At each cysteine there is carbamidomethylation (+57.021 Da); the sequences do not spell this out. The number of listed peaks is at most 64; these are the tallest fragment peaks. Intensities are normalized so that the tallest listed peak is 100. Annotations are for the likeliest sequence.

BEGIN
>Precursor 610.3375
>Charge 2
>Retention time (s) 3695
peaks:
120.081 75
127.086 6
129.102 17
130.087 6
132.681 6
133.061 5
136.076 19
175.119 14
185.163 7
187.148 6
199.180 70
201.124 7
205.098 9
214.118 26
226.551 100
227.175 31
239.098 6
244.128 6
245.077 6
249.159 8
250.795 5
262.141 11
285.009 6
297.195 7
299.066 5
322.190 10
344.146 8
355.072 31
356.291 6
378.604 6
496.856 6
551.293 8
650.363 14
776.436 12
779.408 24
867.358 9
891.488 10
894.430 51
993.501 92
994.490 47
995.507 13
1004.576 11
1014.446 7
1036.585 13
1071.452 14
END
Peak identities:
175.119,y(1) +R
322.190,y(2) +F
551.293,y(4) +QT
650.363,y(5) +V
779.408,y(6) +E
894.430,y(7) +D
993.501,y(8) +V
227.175,b(2) +LI
199.180,a(2)
245.077,internal DE
344.146,internal VDE
120.081,Imm-F
Putative peptide: LIVDEVQTFR
P(correct): 99%
PTMs: none
Molecular formula: C55H90N14O17
Monoisotopic mass: 1218.6608 Da
Matched intensity: 47%
Cleavages seen: 7 of 9
Residues the ladder does not order: Q7-T8

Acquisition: The sample is from Fomitopsis pinicola. The protease here was trypsin. Recorded on Orbitrap Exploris 480.